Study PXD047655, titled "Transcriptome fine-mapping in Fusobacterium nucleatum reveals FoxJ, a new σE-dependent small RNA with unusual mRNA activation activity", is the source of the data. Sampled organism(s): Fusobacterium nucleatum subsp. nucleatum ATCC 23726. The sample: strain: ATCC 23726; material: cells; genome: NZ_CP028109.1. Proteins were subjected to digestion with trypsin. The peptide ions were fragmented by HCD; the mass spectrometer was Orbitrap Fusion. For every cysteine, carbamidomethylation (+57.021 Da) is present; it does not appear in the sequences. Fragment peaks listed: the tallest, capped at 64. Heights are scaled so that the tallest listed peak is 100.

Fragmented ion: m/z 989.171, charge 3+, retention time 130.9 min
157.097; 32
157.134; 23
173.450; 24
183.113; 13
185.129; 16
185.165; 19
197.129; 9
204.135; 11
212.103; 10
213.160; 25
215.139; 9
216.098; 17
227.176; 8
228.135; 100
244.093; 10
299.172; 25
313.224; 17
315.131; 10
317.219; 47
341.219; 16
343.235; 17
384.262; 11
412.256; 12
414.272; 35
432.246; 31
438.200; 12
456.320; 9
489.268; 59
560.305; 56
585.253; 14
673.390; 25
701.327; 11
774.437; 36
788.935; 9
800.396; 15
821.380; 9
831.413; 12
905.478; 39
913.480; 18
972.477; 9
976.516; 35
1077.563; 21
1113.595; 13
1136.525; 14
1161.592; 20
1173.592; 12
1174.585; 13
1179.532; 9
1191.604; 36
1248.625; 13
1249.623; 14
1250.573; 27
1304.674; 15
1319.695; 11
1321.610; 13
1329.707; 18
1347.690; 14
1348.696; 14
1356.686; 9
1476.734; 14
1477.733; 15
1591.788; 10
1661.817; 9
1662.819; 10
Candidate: GVAIAYDSRLDSVENALNTAMTLAGN(deam)GIK
Match probability: 50%
Alternative assignments: GVAIAYDSRLDSVENAINTAMTLAGN(deam)GIK, 50%
Leucine and isoleucine cannot be told apart here.
Annotation for the first candidate:
228.14: b3
489.27: y5
560.31: y6
317.22: y3
905.48: y9
1191.60: y12
774.44: y8
976.52: y10
157.10: b2
432.25: y4
673.39: y7
299.17: int. NAL
157.13: int. AI-CO
1077.56: y11
1161.59: b11
313.22: a4
216.10: int. NT
185.13: int. AI
341.22: b4
1477.73: b14 iso1
1348.70: b13 iso1
1249.62: b12 iso1
1476.73: b14
1347.69: b13
1174.59: y12-NH3
1248.63: b12
1173.59: y12-H2O
412.26: b5
831.41: b16(2+)
1319.70: a13
384.26: a5
1662.82: b16 iso1
315.13: int. ENA
244.09: int. EN
1661.82: b16
197.13: int. TL-H2O
215.14: int. TL